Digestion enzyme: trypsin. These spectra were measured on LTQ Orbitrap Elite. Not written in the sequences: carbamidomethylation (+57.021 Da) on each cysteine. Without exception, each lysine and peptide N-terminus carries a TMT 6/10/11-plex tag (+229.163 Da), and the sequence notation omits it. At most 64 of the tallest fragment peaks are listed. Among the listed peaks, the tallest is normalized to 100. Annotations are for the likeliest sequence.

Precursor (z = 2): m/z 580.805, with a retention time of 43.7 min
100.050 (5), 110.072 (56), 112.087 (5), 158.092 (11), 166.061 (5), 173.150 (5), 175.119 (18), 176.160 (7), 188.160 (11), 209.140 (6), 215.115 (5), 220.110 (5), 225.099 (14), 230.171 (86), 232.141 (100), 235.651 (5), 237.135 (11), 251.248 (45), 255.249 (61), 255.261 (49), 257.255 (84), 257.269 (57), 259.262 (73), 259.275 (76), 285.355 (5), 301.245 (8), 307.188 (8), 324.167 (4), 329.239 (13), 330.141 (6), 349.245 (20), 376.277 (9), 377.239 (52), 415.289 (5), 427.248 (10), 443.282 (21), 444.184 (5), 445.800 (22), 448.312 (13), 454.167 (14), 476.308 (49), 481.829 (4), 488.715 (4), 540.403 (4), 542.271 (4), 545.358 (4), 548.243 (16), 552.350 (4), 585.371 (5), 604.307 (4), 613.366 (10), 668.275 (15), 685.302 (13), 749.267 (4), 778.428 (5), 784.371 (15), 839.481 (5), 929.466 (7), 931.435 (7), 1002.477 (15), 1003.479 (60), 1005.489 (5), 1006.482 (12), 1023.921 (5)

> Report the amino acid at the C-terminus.
Arginine (R).

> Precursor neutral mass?
Neutral mass: 1159.595 Da; formula: (m/z − 1.00728) × 2.

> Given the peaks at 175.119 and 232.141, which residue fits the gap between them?
Difference 57.022, in line with glycine (G) (residue mass 57.021).

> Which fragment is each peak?
175.119,y1
232.141,y2
548.243,y5
685.302,y6
784.371,y7
377.239,b1
476.308,b2
613.366,b3
929.466,b6
158.092,y1-NH3
215.115,y2-NH3
330.141,y3-NH3
444.184,y4-NH3
668.275,y6-NH3
349.245,a1
448.312,a2
585.371,a3
324.167,int VHS
454.167,int HSND
110.072,imm(H)
112.087,imm(R-NH3)
230.171,cleaved tag

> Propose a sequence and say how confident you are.
FVHSNDGR, confident

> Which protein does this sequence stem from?
Vitellogenin domain-containing protein (MGAL_10B076141, A0A8B6HLJ4), residues 303 to 310; number of other genes with the same peptide: 1.